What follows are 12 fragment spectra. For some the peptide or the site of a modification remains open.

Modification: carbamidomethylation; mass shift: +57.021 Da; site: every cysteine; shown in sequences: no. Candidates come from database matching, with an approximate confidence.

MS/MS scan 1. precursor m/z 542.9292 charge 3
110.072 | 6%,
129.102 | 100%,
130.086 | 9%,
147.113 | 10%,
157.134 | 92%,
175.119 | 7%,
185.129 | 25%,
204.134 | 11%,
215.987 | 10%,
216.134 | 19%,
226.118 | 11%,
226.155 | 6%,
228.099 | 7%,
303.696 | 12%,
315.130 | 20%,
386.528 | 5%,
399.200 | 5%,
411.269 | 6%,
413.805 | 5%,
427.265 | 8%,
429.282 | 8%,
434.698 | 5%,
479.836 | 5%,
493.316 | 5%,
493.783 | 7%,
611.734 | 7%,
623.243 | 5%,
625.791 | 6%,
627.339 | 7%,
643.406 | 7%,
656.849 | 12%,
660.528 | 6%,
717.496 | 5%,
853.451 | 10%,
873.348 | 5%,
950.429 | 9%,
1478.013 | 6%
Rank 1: none found

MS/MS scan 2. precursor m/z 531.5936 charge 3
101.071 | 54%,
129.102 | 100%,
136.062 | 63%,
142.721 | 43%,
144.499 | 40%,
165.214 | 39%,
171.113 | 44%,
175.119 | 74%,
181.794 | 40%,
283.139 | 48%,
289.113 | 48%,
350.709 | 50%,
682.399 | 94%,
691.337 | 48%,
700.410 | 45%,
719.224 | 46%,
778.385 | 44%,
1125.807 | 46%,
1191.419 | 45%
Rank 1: not identified

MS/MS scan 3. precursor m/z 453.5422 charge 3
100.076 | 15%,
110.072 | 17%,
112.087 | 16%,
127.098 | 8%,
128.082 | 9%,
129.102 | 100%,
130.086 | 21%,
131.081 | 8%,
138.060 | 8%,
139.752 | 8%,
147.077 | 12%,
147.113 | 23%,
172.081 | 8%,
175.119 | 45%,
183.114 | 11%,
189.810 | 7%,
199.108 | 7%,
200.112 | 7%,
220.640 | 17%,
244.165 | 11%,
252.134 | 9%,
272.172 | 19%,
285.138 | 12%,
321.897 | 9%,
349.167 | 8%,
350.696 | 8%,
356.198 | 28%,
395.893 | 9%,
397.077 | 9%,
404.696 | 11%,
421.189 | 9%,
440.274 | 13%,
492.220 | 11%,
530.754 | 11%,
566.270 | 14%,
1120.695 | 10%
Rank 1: no confident match

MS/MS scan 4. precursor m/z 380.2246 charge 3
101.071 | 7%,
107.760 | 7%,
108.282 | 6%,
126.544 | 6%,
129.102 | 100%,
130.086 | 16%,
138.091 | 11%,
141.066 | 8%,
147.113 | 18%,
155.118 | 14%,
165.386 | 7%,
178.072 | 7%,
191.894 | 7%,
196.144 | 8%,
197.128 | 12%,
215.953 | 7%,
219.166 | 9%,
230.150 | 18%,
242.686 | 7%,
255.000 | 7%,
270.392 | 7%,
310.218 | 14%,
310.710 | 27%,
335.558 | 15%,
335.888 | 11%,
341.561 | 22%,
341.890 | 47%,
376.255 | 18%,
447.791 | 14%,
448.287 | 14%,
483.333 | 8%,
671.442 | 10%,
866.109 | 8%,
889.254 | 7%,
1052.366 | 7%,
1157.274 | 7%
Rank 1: unknown

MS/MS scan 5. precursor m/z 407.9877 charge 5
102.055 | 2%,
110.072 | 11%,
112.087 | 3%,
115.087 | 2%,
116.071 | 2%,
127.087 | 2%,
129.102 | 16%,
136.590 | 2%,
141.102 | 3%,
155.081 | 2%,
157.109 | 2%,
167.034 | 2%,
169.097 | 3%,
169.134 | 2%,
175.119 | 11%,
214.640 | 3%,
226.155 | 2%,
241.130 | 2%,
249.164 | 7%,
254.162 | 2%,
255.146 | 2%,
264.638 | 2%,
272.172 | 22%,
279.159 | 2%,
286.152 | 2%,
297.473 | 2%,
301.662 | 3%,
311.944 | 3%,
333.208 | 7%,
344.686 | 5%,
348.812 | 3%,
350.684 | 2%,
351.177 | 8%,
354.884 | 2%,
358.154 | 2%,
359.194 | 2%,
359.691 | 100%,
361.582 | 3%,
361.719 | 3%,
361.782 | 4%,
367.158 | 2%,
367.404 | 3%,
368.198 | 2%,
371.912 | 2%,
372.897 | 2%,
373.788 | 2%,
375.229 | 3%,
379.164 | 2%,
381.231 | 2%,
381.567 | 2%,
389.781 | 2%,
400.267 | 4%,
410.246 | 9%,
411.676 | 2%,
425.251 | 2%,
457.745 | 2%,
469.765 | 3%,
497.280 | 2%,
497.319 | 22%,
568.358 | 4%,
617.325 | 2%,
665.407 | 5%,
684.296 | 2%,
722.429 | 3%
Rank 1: none found

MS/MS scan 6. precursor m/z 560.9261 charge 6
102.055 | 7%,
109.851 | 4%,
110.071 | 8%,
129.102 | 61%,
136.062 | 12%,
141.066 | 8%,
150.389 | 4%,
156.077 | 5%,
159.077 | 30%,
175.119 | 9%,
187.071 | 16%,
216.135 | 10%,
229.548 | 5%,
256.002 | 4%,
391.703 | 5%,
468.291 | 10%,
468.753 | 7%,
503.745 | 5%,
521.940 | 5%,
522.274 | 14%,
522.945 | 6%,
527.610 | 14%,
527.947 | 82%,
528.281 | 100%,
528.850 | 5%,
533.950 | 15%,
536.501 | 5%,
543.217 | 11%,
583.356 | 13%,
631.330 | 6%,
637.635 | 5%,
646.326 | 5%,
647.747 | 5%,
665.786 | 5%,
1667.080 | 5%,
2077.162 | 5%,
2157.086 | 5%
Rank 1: not identified

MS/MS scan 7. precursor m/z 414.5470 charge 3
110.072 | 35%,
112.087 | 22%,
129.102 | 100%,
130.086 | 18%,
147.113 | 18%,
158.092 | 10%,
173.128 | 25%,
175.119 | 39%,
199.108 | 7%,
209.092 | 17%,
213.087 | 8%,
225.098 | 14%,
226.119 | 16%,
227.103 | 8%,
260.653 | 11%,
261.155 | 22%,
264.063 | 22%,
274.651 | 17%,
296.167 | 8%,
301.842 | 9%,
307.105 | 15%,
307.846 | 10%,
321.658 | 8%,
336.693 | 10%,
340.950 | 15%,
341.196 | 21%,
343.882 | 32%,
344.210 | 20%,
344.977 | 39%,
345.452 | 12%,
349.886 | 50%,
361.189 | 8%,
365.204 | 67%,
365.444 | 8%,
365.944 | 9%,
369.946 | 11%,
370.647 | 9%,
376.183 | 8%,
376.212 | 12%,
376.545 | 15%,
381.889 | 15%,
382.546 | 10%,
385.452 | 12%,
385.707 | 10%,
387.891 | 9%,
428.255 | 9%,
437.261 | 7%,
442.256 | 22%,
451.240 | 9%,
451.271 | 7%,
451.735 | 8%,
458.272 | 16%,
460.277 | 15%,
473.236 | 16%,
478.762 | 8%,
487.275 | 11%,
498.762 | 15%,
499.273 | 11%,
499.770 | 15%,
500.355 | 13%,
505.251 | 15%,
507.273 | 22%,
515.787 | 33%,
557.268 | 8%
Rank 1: no confident match

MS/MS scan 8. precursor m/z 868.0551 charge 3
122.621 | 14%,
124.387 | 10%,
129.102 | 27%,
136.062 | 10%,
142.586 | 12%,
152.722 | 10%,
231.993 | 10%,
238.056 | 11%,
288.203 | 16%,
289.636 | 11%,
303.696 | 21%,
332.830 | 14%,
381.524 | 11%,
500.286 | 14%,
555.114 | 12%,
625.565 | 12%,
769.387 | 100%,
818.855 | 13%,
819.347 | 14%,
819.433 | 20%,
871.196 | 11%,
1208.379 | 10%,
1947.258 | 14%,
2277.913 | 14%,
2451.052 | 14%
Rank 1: no peptide assigned

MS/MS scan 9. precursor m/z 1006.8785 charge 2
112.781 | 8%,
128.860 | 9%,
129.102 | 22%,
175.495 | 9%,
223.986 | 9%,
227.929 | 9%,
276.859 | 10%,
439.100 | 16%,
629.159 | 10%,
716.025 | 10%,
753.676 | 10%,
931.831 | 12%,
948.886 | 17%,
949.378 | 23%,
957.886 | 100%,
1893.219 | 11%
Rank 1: no reliable match

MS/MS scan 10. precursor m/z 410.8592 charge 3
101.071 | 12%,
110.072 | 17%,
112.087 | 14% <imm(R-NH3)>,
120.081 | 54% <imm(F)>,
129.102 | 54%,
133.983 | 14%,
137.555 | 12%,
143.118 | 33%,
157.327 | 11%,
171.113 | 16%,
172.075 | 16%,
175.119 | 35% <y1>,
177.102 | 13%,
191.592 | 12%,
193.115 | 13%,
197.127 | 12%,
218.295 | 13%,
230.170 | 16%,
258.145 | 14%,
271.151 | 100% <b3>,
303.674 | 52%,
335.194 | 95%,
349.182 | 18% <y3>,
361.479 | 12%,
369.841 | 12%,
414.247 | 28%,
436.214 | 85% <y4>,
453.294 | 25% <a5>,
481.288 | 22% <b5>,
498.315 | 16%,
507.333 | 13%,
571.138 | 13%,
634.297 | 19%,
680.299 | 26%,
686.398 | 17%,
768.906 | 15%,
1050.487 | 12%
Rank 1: RGGPIS[Phospho]FSSSR
Confidence in the match: very strong

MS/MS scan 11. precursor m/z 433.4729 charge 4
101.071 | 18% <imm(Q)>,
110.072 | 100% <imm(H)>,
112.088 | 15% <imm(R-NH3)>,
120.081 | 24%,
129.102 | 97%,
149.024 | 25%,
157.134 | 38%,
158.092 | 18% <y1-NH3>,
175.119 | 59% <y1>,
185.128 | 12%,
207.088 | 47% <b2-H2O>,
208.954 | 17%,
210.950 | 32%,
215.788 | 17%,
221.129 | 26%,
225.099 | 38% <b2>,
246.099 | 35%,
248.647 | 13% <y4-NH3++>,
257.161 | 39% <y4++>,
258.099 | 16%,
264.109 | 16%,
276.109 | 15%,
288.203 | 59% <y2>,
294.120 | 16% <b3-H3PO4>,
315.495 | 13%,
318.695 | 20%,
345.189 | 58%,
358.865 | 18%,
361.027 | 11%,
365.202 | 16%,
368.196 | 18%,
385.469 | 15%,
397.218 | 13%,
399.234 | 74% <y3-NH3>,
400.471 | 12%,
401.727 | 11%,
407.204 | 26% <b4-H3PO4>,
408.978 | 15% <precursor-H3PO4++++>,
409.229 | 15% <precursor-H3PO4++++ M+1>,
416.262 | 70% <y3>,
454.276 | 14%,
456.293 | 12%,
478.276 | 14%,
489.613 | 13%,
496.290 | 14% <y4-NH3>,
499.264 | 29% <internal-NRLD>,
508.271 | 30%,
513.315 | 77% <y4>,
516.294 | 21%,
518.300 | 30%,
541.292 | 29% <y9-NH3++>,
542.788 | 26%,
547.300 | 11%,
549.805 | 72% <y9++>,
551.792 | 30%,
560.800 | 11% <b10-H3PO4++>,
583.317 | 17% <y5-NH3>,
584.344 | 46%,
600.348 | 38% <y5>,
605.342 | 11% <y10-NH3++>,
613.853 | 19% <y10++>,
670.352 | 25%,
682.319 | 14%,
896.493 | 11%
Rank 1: HSS[Phospho]LKNRLDSPQIR
Confidence in the match: moderate
Lower-ranked matches: HS[Phospho]SLKNRLDSPQIR (very weak)

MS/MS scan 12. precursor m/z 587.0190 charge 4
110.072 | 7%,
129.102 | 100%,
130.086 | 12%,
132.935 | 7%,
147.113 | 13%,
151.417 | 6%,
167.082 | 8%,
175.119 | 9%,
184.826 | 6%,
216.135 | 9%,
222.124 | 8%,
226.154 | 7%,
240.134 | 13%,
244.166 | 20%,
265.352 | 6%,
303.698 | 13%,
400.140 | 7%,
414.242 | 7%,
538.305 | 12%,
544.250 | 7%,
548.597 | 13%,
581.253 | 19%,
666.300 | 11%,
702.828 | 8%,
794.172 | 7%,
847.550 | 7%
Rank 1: none found

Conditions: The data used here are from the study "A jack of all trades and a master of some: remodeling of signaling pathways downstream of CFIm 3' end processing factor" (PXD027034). Sample: Homo sapiens. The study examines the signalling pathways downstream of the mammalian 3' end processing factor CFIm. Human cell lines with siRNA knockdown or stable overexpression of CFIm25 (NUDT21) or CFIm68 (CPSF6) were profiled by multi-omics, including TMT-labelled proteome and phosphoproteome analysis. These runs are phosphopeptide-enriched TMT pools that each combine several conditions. The experiment used Q Exactive HF as its mass spectrometer.